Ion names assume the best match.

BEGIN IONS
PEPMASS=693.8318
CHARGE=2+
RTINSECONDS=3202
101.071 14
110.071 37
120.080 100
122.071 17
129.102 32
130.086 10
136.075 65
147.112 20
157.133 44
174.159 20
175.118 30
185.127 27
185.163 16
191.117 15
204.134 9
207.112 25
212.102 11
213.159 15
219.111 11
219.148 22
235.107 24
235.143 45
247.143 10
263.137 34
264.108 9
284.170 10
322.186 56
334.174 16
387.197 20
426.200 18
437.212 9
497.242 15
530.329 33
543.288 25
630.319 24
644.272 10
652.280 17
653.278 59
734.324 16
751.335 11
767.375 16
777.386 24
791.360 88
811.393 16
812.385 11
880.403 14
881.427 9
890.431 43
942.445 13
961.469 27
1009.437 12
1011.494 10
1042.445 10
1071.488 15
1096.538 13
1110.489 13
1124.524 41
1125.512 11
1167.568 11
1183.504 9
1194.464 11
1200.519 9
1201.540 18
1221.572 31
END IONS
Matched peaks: Y immonium 136.075, y1 175.118, a2 235.143, b2 263.137, internal VYA 334.174, b3 426.200, y9-NH3^2 437.212, b4 497.242, y8 791.360, y9 890.431, y10 961.469, y11 1124.524
Matches:
  YVYAVGGNESATR: good
Modified residues: none; Elemental formula: C60H91N17O21; Calculated monoisotopic mass: 1385.6575 Da; Bonds covered: 5 of 12; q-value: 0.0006; Species: Vibrio cholerae; Measured neutral mass: 1385.649 Da

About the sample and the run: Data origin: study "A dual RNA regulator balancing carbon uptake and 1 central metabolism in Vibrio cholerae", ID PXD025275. Sample source (organism): Vibrio cholerae O1 biovar El Tor str. N16961. Sample conditions: material: cell lysate immunoprecipitate; genotype: wild type with empty vector control; treatment: anti-FLAG pull-down; medium: LB; time: mid-log phase. Proteolysis: trypsin. Run on Q Exactive Plus, fragmented with HCD.